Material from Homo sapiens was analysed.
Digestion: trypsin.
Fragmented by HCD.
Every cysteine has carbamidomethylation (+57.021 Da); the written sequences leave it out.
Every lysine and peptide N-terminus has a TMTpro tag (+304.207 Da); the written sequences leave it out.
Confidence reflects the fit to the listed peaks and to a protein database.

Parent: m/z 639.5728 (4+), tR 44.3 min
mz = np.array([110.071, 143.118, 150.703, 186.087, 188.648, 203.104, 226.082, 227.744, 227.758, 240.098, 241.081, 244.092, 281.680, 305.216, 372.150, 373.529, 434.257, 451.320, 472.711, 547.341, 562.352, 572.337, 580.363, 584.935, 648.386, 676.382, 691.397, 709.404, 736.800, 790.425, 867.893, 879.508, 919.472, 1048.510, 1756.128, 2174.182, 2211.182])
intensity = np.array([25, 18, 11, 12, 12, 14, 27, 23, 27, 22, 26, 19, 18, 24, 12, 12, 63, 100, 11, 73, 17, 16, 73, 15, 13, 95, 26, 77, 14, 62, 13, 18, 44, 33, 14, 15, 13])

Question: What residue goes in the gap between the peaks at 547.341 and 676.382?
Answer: The step is 129.041; glutamate (E) has residue mass 129.043 and matches it.

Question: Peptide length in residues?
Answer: Peptide length = 16 residues.

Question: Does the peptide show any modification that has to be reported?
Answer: No, none to report.

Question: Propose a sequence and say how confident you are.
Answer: ELENEENQEEQGLEEK (99%)

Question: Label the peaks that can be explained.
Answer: 451.320 = y1; 580.363 = y2; 709.404 = y3; 879.508 = y5; 434.257 = b1; 547.341 = b2; 676.382 = b3; 790.425 = b4; 919.472 = b5; 1048.510 = b6; 562.352 = y2-H2O; 281.680 = y2-H2O 2+; 691.397 = y3-H2O; 648.386 = a3; 186.087 = int. QG; 226.082 = int. EN-H2O; 244.092 = int. EN; 372.150 = int. ENQ; 305.216 = tag ion

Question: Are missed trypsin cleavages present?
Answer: None.